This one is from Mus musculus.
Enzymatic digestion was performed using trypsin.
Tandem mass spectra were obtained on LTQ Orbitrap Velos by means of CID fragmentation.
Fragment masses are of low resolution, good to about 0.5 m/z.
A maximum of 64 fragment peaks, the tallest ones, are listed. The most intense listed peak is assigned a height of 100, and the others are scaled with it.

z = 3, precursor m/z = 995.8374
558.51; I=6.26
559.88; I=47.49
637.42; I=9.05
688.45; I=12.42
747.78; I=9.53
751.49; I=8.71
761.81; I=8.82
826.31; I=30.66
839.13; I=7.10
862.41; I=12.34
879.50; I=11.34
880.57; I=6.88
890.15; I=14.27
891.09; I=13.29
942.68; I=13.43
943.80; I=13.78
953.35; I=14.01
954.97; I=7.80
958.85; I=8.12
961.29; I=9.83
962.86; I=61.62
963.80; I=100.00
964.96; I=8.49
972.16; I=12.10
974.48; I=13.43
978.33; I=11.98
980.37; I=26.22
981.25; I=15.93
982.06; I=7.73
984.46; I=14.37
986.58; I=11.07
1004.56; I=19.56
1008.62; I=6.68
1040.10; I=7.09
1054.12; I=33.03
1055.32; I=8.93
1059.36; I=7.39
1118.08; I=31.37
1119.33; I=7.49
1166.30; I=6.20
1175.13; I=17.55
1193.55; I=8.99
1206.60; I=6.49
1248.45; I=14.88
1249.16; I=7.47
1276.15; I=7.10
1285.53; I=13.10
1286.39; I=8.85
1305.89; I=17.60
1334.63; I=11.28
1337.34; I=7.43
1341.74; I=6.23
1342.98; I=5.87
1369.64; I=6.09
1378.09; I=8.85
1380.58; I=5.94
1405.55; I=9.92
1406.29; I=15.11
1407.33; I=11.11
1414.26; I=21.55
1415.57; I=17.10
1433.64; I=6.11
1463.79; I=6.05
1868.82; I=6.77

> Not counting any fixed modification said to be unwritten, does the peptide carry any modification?
Yes. Reportable: a TMT 6/10/11-plex tag on the N-terminus, a TMT 6/10/11-plex tag on K5, N-ethylmaleimide on C12 and a TMT 6/10/11-plex tag on K18.

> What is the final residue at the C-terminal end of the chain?
Lysine, i.e. K.

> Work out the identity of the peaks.
y3 = 637.42; y4 = 751.49; y5 = 879.50; y6 = 978.33; y7 = 1206.60; y8 = 1334.63; y9 = 1463.79; y16++ = 1285.53; b6++ = 559.88; b8++ = 688.45; b9++ = 761.81; b10++ = 826.31; b12++ = 1004.56; b13++ = 1054.12; b14++ = 1118.08; b15++ = 1175.13; b16++ = 1248.45; b17++ = 1305.89; y5-NH3 = 862.41; b5-NH3 = 986.58; b15-H2O++ = 1166.30; y5 isotope = 880.57

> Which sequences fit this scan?
(tmt)-ADETK(tmt)DEQFEQC(nem)VQNFNK(tmt) 0.99

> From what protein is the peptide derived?
Myc box-dependent-interacting protein 1 (Bin1, O08539), residues 36 to 53.